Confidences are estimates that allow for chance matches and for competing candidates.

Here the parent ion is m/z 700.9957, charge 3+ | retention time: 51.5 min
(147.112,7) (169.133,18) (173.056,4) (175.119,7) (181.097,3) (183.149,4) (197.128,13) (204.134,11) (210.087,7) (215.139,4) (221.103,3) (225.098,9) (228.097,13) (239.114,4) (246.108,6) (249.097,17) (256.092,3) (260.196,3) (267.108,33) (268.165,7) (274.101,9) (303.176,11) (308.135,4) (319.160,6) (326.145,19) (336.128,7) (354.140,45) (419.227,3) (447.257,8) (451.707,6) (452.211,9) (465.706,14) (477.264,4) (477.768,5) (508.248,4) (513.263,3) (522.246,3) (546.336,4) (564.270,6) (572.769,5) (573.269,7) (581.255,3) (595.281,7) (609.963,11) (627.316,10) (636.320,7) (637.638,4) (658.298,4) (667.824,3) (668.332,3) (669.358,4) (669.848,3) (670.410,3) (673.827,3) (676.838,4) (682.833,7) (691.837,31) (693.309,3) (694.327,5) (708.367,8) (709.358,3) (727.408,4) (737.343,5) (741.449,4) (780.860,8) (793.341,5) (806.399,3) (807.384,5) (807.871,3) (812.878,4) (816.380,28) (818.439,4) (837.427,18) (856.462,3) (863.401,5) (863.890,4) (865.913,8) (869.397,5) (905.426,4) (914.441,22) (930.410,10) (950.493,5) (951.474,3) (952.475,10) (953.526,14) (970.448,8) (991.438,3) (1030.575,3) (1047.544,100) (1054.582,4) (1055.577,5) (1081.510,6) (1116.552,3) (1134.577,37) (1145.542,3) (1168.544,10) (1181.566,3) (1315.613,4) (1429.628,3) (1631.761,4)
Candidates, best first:
* DGTPVASGTFSEDGSFVKDGK | 99%
Formula: C90H137N23O35; Monoisotopic mass: 2099.9647 Da; Mass error: +0.3 ppm; Share of listed intensity explained: 23%; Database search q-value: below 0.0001; Order taken from the database: D1-G2, G8-T9, G14-V17
Ions assigned: 147.112 is y1, 173.056 is b2, 204.134 is y2, 246.108 is a3, 256.092 is b3-H2O, 268.165 is internal PVA, 274.101 is b3, 319.160 is y3, 419.227 is y8++, 447.257 is y4, 452.211 is b5-H2O, 513.263 is internal PVASGT, 609.963 is y18+++, 737.343 is y14++, 780.860 is y15++, 807.871 is y16-NH3++, 816.380 is y16++, 865.913 is y17++, 905.426 is y18-H2O++, 914.441 is y18++, 952.475 is y9, 1081.510 is y10, 1168.544 is y11, 1315.613 is y12, 1631.761 is y16
Another precursor seems to contribute: SADFRSEHITPDAPEAIIK [z=3] - 260.196 is y2, 670.410 is y6, 741.449 is y7, 793.341 is b7, 930.410 is b8, 953.526 is y9, 1054.582 is y10

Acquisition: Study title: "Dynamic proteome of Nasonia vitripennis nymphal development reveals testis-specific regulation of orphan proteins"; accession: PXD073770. The sample derives from Nasonia vitripennis. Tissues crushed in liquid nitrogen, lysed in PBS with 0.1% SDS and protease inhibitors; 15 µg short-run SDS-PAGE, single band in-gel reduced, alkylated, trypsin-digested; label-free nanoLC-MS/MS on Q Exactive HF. Digestion was done with trypsin. Mass spectrometer: Q Exactive HF.